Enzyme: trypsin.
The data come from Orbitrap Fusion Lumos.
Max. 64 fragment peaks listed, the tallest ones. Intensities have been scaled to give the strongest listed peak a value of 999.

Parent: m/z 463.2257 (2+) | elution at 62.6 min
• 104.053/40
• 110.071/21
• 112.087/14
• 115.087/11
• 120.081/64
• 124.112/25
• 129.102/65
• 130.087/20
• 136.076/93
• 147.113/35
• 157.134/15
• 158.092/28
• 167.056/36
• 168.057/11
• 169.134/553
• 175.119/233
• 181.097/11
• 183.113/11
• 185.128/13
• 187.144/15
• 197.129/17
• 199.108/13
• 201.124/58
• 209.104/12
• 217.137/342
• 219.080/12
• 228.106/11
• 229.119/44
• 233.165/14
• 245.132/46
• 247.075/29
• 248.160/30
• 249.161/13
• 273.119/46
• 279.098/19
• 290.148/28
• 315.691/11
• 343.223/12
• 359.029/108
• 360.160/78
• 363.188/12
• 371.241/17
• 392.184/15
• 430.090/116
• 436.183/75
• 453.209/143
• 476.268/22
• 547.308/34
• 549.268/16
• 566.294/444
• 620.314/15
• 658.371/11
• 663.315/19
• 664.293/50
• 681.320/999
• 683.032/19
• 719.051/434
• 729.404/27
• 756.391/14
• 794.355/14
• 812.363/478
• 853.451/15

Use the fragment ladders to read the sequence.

Charge 2+ and m/z 463.2257 put the neutral mass of the precursor at 924.437 Da.

y ions, from the C-terminus, starting at water plus a proton (19.018):
y1 175.119: +156.101 = R
y2 290.148: +115.029 = D
y3 453.209: +163.061 = Y
y4 566.294: +113.085 = L/I
y5 681.320: +115.026 = D
y6 812.363: +131.043 = M
Between the last y ion and the whole peptide (MH+): 113.08 = L/I

b series read N-terminus first; origin at a proton (1.007):
b2 245.132: +244.125 = a gap, perhaps F + P, or L/I + M
b3 360.160: +115.028 = D

The matching peptide is LMDLYDR; 924.438 Da is its calculated mass. The mass differences alone cannot distinguish L from I.

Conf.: very strong
Fragment annotation:
104.053: Imm-M
112.087: Imm-R-17
136.076: Imm-Y
158.092: y1-17
175.119: y1
201.124: int. DL-28
217.137: a2
219.080: int. MD-28
229.119: int. DL
245.132: b2
247.075: int. MD
273.119: y2-17
279.098: int. YD
290.148: y2
360.160: b3
392.184: int. DLY
436.183: y3-17
453.209: y3
549.268: y4-17
566.294: y4
663.315: y5-18
664.293: y5-17
681.320: y5
794.355: y6-18
812.363: y6